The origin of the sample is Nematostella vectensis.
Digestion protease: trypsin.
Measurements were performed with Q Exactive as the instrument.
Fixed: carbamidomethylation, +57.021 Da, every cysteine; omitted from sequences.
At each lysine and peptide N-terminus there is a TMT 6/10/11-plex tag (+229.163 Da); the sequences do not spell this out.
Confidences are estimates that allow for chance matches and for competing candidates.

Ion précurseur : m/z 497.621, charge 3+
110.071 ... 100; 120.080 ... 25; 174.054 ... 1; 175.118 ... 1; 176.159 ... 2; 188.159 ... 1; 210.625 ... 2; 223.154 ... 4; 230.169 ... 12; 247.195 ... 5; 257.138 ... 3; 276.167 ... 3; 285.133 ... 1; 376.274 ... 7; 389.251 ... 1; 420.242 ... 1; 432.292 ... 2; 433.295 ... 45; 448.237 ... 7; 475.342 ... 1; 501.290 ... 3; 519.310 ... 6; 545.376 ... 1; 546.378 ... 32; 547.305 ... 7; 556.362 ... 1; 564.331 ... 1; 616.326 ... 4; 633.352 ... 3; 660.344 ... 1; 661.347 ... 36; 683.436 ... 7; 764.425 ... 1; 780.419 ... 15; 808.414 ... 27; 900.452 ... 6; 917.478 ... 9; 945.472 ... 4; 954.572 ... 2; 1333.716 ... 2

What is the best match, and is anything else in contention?
  W[Dioxidation]VNFHLGK [90%]

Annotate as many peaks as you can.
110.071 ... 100 [imm. H]; 120.080 ... 25 [imm. F]; 174.054 ... 1 [?]; 175.118 ... 1 [?]; 176.159 ... 2 [?]; 188.159 ... 1 [?]; 210.625 ... 2 [?]; 223.154 ... 4 [?]; 230.169 ... 12 [tag ion]; 247.195 ... 5 [?]; 257.138 ... 3 [int(FH-CO)]; 276.167 ... 3 [?]; 285.133 ... 1 [int(FH)]; 376.274 ... 7 [y1]; 389.251 ... 1 [?]; 420.242 ... 1 [a1]; 432.292 ... 2 [?]; 433.295 ... 45 [y2]; 448.237 ... 7 [b1]; 475.342 ... 1 [?]; 501.290 ... 3 [?]; 519.310 ... 6 [a2]; 545.376 ... 1 [?]; 546.378 ... 32 [y3]; 547.305 ... 7 [b2]; 556.362 ... 1 [?]; 564.331 ... 1 [?]; 616.326 ... 4 [?]; 633.352 ... 3 [a3]; 660.344 ... 1 [?]; 661.347 ... 36 [b3]; 683.436 ... 7 [y4]; 764.425 ... 1 [?]; 780.419 ... 15 [a4]; 808.414 ... 27 [b4]; 900.452 ... 6 [?]; 917.478 ... 9 [a5]; 945.472 ... 4 [b5]; 954.572 ... 2 [?]; 1333.716 ... 2 [?]

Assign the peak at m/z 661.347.
Assignment for m/z 661.347: b3, i.e. the first 3 residues (WVN), charge 1+.

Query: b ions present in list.
b1, b2, b3, b4 and b5.